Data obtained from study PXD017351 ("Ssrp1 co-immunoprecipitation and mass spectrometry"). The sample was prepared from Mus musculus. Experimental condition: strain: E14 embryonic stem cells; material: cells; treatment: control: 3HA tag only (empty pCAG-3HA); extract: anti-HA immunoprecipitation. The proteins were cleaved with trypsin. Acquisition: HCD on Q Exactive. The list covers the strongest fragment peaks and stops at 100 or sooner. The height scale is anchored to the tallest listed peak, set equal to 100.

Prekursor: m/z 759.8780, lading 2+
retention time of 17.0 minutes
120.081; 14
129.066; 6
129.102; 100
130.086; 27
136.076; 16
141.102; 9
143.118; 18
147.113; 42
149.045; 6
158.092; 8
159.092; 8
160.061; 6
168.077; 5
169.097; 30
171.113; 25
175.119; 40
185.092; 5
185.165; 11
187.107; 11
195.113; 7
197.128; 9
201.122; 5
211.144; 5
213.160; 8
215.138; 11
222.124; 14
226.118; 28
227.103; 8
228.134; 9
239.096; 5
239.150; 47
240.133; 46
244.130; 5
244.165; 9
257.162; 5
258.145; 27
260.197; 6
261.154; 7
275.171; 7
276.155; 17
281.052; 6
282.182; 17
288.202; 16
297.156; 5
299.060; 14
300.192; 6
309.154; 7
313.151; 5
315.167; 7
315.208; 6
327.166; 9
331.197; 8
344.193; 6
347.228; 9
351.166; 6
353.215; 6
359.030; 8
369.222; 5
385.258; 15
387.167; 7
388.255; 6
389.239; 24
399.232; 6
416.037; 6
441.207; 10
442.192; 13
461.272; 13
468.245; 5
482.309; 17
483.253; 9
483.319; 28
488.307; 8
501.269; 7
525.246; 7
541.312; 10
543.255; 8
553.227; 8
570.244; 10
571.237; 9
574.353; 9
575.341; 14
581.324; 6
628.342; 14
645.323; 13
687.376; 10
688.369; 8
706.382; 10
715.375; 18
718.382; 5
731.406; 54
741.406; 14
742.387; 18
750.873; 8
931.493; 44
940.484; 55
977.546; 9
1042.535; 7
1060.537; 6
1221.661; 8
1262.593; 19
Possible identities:
* QKSDEPQMSVLEK (almost certain)
Mods: none
Molecular formula: C63H107N17O24S
Intensity explained: 37%
Bonds covered: 10 of 12
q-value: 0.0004
Protein's organism: Mus musculus
Neutral mass: 1517.741 Da
Residues whose order the peaks leave open: Q1-K2, P6-Q7
Fragment matches: y_1+ (147.11) | y_2+ (276.16) | y_3+ (389.24) | y_4+ (488.31) | y_5+ (575.34) | y_6+ (706.38) | y_8+ (931.49) | y_9+ (1060.54) | y_11+ (1262.59) | b_2+ (257.16) | b_3+ (344.19) | y_1-H2O+ (129.10) | y_1-NH3+ (130.09) | y_2-H2O+ (258.15) | y_6-H2O+ (688.37) | b_2-H2O+ (239.15) | b_2-NH3+ (240.13) | b_3-NH3+ (327.17) | b_4-H2O+ (441.21) | b_4-NH3+ (442.19) | b_5-NH3+ (571.24) | p-H2O++ (750.87) | int SVL-H2O (282.18) | int SVL (300.19)